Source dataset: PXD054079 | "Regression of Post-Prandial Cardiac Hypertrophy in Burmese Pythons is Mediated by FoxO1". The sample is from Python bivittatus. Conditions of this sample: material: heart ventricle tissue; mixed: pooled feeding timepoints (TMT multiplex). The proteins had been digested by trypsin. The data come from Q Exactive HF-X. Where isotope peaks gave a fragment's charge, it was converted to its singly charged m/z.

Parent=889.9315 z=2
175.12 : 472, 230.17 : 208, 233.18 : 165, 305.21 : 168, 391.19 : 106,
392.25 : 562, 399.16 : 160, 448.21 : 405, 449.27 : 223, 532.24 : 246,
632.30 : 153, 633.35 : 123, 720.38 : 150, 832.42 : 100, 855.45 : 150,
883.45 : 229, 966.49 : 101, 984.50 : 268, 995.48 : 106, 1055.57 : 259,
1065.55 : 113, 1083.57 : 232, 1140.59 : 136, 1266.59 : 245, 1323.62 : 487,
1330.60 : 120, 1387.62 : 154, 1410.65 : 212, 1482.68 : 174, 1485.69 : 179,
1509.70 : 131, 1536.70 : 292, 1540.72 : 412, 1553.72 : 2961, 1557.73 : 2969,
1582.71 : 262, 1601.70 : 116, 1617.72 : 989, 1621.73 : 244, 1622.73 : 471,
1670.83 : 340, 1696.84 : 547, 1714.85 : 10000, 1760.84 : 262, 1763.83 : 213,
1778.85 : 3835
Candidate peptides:
1) [TMTpro]-SGPSSYTVGTM[Oxidation]SER, high, 90%
Chemical formula: C67[13C]7H120N18[15N]2O28S; Error: +0.4 ppm; Explained intensity: 28%; Bond coverage: 10 of 13; Source protein: Four and a half LIM domains protein 1 (FHL1, A0A9F2NR56); Location: 7-20; Species: Python bivittatus; Precursor neutral mass: 1777.848 Da; Peptide ends: one end was not made by the enzyme; Stretches of unproven order: P3-S4, T10-M11, S12-E13
Explained peaks: y(1) 175.12, cleaved tag 305.21, y(3) 391.19, b(1) 392.25, b(2) 449.27, y(6)-CH4SO 632.30, b(4) 633.35, b(5) 720.38, y(8)-CH4SO 832.42, a(6) 855.45, b(6) 883.45, b(7)-H2O 966.49, b(7) 984.50, y(9)-CH4SO 995.48, a(8) 1055.57, b(8)-H2O 1065.55, b(8) 1083.57, b(9) 1140.59, y(12)-CH4SO 1266.59, y(13)-CH4SO 1323.62, y(12) 1330.60, y(13) 1387.62, p 1778.85